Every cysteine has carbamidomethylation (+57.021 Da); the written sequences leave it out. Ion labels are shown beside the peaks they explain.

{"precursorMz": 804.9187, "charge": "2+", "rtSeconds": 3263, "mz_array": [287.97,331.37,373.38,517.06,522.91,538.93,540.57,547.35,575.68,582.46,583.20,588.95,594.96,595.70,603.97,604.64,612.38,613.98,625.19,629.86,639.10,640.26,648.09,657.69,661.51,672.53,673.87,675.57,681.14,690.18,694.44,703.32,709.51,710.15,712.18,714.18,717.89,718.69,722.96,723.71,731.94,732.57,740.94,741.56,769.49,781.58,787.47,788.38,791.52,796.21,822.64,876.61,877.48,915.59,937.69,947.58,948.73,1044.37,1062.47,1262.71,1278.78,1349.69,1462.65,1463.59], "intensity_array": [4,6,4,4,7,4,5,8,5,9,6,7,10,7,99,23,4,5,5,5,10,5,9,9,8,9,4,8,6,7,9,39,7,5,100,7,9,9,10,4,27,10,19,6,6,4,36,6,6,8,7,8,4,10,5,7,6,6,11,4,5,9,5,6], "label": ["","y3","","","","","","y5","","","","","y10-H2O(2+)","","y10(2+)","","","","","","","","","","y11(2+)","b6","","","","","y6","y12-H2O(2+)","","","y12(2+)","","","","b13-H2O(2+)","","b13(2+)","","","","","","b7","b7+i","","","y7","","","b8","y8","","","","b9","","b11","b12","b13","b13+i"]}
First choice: ADTDLRDKFSEAIK
Posterior probability: 0.99
Could also be: none close
Calculated monoisotopic mass: 1607.8155 Da
Precursor mass error: +4.6 ppm
Explained intensity: 59%
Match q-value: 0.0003
Neutral mass: 1607.823 Da
Residues whose order the peaks leave open: A1-D2, L5-R6, S10-E11

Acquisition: The sample: material: root nodule bacteroids. Digestion enzyme: trypsin. For these measurements the instrument was LTQ Orbitrap and fragmentation was done by CID. Expect fragment mass errors of up to 0.5 m/z.